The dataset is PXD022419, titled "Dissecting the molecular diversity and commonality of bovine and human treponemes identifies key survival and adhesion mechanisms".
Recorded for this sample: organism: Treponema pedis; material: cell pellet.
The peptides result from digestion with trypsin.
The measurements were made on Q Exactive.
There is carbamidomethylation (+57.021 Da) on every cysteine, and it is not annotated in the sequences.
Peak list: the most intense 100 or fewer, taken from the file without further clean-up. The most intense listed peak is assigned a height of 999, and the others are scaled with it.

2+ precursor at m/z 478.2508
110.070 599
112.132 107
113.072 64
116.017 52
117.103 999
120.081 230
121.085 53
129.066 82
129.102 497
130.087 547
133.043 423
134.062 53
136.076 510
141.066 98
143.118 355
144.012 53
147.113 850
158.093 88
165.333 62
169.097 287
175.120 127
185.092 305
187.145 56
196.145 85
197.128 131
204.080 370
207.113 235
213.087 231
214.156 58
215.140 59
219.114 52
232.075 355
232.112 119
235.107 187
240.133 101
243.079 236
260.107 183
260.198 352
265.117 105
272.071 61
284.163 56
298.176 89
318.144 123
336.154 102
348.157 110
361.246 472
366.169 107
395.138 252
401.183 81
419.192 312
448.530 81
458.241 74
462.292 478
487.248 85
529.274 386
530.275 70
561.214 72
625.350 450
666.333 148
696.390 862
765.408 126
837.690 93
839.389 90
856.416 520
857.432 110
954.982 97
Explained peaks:
| m/z | ion |
|---|---|
| 129.102 | y1-H2O+ |
| 130.087 | y1-NH3+ |
| 133.043 | C(cam) immonium |
| 136.076 | Y immonium |
| 147.113 | y1+ |
| 232.112 | a2+ |
| 260.107 | b2+ |
| 260.198 | y2+ |
| 318.144 | int(AYT-H2O) |
| 336.154 | int(AYT) |
| 348.157 | int(YTT-H2O) |
| 361.246 | y3+ |
| 366.169 | int(YTT) |
| 395.138 | int(CAY) |
| 462.292 | y4+ |
| 625.350 | y5+ |
| 696.390 | y6+ |
| 839.389 | y7-NH3+ |
| 856.416 | y7+ |
Possible peptides:
#1 VCAYTTLK: 0.99
Elemental formula: C42H70N10O13S | Calculated mass: 954.4845 Da | Error: +2.7 ppm | Explained intensity: 47% | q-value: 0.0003 | From protein: M18 family aminopeptidase (TPE_1815, S6A8R5) | Location: 272-279